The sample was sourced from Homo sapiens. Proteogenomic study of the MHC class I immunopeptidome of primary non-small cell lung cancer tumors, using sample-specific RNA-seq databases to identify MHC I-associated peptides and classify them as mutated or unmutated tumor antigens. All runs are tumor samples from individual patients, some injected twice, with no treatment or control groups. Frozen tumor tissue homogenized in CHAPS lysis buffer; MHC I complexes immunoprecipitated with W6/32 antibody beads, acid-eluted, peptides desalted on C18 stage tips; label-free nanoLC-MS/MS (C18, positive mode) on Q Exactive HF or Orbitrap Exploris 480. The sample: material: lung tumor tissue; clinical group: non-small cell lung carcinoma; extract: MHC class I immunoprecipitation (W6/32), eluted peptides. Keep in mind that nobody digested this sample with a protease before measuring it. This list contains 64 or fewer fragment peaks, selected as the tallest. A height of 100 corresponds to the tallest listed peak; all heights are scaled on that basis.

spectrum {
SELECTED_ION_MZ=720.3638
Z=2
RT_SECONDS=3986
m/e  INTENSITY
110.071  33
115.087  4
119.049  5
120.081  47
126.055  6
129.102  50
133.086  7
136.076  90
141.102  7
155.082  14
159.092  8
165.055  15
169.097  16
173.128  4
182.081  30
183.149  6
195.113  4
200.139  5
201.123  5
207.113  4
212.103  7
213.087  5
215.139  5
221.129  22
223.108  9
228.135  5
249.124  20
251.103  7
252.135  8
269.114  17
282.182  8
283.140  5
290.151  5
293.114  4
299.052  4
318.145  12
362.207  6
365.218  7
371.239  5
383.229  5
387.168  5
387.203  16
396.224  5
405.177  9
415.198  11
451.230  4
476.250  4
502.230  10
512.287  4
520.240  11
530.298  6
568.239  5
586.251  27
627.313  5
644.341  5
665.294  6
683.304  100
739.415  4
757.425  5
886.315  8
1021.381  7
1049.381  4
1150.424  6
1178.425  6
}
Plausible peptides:
- TFLNPALPPGYSY (confidence 99%)
Formula: C70H98N14O19 | Monoisotopic mass: 1438.7133 Da | Bonds covered: 8 of 12 | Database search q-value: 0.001 | Protein match: Ubiquitin-associated protein 2-like (UBAP2L, Q14157) | Protein positions: 896-908 | Species: Homo sapiens | Observed mass: 1438.713 Da | Residues whose order the peaks leave open: T1-F2, P5-A6, P9-Y11
Fragment annotation: y1 182.081; y2 269.114; y5 586.251; y6 683.304; b2 249.124; b3 362.207; b4 476.250; b6 644.341; b7 757.425; y2-H2O 251.103; y5-H2O 568.239; y6-H2O 665.294; b6-NH3 627.313; b7-H2O 739.415; a2 221.129; int PA-CO 141.102; int PG 155.082; int PA 169.097; int PP 195.113; int LN-CO 200.139; int NP 212.103; int LN 228.135; int PPG 252.135; int PAL 282.182; int NPA 283.140; int PGY 318.145; int LPPG 365.218; int LNPA 396.224; int PGYS 405.177; int PPGY 415.198; int PPGYS 502.230; imm F 120.081; imm Y 136.076